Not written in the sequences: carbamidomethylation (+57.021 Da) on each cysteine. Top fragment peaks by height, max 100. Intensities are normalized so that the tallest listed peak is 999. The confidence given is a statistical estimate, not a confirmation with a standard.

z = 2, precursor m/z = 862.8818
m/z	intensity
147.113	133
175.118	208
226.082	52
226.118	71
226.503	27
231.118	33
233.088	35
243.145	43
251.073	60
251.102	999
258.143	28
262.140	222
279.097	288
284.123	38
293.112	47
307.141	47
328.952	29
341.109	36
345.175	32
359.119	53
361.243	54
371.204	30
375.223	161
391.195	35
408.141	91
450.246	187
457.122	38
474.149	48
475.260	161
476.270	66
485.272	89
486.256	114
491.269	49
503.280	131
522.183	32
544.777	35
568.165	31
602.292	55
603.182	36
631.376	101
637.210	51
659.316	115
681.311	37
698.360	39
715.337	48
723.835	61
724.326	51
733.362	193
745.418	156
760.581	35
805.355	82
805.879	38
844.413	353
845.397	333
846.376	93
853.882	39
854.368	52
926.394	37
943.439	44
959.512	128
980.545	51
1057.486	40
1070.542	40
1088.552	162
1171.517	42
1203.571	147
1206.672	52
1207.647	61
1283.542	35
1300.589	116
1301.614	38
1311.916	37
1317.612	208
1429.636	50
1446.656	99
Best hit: DYENDEDVNKQLDK
Match probability: 0.99
PTMs: none; Chemical formula: C71H109N19O31; Error: -2.7 ppm; Share of listed intensity explained: 57%; Bond coverage: 11 of 13; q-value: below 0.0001; Protein match: Trafficking protein particle complex subunit 3 (TRAPPC3, O43617); Protein positions: 33-46; Species: Homo sapiens; Observed mass: 1723.749 Da; Order not shown by the fragments: D1-Y2, D7-V8
Annotated peaks: 147.11 = y1, 243.15 = internal NK, 251.10 = a2, 262.14 = y2, 279.10 = b2, 293.11 = internal YE, 341.11 = internal END-H2O, 359.12 = internal END, 371.20 = internal NKQ, 375.22 = y3, 408.14 = b3, 485.27 = y4-H2O, 486.26 = y4-NH3, 503.28 = y4, 522.18 = b4, 544.78 = y9++, 602.29 = y10++, 631.38 = y5, 637.21 = b5, 659.32 = y11++, 723.84 = y12++, 745.42 = y6, 853.88 = precursor-H2O++, 854.37 = precursor-NH3++, 959.51 = y8, 1070.54 = y9-H2O, 1088.55 = y9, 1203.57 = y10, 1300.59 = y11-NH3, 1317.61 = y11, 1429.64 = y12-NH3, 1446.66 = y12

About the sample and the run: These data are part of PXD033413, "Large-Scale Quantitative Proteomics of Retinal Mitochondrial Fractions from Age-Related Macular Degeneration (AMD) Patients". The sample originates from Homo sapiens. Experimental condition: material: retinal pigment epithelium, organelle-enriched fraction; clinical group: early AMD (Minnesota Grading System stage 2). Digestion: trypsin. The instrument in this experiment was Orbitrap Fusion Lumos.